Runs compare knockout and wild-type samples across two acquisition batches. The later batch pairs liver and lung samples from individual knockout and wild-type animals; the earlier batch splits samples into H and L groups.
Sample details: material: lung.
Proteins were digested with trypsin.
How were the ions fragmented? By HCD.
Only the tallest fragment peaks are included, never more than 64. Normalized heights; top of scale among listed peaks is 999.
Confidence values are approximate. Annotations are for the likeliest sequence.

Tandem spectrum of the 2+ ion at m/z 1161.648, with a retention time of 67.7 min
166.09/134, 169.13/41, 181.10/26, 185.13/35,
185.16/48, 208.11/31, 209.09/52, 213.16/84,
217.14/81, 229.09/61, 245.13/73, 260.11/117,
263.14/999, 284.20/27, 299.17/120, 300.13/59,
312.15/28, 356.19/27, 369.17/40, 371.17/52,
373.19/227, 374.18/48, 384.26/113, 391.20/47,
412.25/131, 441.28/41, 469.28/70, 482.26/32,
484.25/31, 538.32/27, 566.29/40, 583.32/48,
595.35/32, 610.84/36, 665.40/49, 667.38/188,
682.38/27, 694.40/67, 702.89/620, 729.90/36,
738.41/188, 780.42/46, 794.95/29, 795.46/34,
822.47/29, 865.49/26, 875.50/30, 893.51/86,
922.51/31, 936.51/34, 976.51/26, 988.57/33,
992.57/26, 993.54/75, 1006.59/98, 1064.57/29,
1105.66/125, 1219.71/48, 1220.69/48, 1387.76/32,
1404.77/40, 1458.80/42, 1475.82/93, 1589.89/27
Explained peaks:
166.09	y1 +F
263.14	y2 +P
391.20	y3 +Q
185.13	b2 +AL
299.17	b4 +GG
412.25	b5 +I
469.28	b6 +G
665.40	b8 +PV
780.42	b9 +D
893.51	b10 +L
1006.59	b11 +L
1105.66	b12 +V
1219.71	b13 +N
1404.77	b15 +NA
1475.82	b16 +A
373.19	y3-H2O
875.50	b10-H2O
988.57	b11-H2O
1387.76	b15-NH3
1458.80	b16-NH3
384.26	a5
441.28	a6
185.16	internal LV-CO
213.16	internal LV
217.14	internal IM-CO
229.09	internal NN
245.13	internal IM
260.11	internal MQ
284.20	internal ALV
300.13	internal NNA
312.15	internal PVD
369.17	internal GPVD
371.17	internal NNAA
538.32	internal PVDLL
Top hit: ALGGIGPVDLLVNNAALVIMQPF
Conf.: confident
Modifications: none
Elemental formula: C107H176N26O29S
Intensity explained: 63%
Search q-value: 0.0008
Observed mass: 2321.281 Da
Termini: one end was not made by the enzyme